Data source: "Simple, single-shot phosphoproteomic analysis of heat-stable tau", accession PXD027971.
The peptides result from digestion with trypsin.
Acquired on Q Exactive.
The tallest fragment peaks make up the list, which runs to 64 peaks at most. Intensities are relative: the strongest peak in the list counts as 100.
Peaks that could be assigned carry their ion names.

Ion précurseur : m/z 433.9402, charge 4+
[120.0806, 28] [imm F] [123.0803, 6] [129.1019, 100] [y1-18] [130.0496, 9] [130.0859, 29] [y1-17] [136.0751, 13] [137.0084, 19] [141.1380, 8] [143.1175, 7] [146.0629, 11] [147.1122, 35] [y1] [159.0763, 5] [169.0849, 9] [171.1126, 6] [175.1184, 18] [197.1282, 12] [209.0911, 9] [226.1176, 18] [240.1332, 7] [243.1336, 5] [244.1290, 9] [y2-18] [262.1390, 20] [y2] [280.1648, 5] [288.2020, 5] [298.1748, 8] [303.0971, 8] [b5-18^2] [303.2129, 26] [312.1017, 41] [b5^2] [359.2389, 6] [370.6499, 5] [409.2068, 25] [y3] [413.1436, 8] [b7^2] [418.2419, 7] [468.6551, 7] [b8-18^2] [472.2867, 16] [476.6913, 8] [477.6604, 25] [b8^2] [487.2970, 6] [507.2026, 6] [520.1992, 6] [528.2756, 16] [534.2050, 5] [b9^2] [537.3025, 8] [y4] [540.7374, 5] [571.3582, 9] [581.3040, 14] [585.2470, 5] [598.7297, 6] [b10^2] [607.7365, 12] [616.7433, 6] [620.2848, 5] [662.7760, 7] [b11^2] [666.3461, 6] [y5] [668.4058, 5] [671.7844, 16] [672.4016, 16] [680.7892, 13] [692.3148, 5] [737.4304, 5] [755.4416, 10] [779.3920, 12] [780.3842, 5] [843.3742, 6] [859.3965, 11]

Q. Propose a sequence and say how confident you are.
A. S(ph)DKPDMAEIEKFDK - 90%

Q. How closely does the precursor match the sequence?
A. A theoretical m/z of 433.9429 puts the error at -6.3 ppm.